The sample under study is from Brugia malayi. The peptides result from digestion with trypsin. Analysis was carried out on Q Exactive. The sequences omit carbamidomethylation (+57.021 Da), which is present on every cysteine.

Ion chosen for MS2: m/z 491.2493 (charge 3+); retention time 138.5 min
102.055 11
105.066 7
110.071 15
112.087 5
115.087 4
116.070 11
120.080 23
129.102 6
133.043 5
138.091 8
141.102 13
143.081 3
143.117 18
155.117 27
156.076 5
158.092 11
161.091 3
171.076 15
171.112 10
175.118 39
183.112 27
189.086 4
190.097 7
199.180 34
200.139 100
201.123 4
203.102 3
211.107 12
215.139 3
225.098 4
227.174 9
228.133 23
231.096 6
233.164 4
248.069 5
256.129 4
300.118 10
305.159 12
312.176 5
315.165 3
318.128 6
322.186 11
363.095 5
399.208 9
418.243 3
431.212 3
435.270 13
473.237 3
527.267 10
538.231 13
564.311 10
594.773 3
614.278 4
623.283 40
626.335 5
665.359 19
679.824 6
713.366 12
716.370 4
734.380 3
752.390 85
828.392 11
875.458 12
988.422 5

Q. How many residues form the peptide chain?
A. A total of 13 residues.

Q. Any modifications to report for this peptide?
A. No.

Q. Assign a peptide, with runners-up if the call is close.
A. LIGLSCDSVQSHR
Probability correct: 99%
Could also be: none in contention

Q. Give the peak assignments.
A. 623.283 [y11(2+)] | 175.118 [y1] | 199.180 [a2] | 110.071 [immonium H] | 538.231 [y9(2+)] | 713.366 [y6] | 305.159 [y5-NH3(2+)] | 158.092 [y1-NH3] | 828.392 [y7] | 527.267 [y4] | 227.174 [b2] | 399.208 [y3] | 679.824 [y12(2+)] | 626.335 [y5] | 112.087 [immonium R-NH3] | 363.095 [internal SCD] | 133.043 [immonium C(cam)] | 312.176 [y2] | 988.422 [y8] | 614.278 [y11-H2O(2+)] | 594.773 [y10(2+)]
Probably co-isolated: NLSTELFR [z=2] - 228.133 [b2] | 315.165 [b3] | 322.186 [y2] | 435.270 [y3] | 564.311 [y4] | 665.359 [y5] | 752.390 [y6]